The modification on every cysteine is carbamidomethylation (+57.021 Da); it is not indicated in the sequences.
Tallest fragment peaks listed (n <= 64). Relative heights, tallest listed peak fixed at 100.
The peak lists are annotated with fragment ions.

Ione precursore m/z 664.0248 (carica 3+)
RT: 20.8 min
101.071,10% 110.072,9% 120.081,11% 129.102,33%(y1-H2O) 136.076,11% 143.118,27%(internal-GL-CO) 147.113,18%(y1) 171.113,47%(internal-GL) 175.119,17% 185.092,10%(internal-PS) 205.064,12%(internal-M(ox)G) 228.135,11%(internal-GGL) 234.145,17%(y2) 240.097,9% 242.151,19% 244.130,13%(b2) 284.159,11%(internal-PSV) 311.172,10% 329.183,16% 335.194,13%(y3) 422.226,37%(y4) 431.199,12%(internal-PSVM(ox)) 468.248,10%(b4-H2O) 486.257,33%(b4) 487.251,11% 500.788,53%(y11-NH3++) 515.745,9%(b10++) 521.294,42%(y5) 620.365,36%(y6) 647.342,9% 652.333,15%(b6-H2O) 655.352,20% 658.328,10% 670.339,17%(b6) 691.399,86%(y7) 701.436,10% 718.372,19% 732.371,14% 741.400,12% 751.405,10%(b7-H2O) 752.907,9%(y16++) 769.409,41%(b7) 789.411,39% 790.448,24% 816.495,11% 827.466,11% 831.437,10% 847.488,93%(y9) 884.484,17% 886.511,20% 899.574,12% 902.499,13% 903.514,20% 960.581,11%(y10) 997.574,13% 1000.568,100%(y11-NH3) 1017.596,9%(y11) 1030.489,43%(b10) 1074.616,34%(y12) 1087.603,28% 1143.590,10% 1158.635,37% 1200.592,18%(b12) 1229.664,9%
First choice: KDELPSVM(ox)GGLGVAVVSTSK (secure, 99%)
Calculated mass: 1989.0452 Da
Precursor error: +3.7 ppm
Intensity explained: 65%
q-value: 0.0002
Protein: Small ribosomal subunit protein uS8 (rpsH, Q9KNZ8)
Position in protein: 89-108
Taxon: Vibrio cholerae
Observed mass: 1989.053 Da

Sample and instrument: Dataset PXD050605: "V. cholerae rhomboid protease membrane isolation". Sample origin: Vibrio cholerae O1 biovar El Tor str. N16961. Experimental condition: strain: N16961; material: membrane fraction; fraction: gel band 10. Digestion was done with trypsin. Instrument | Orbitrap Fusion Lumos.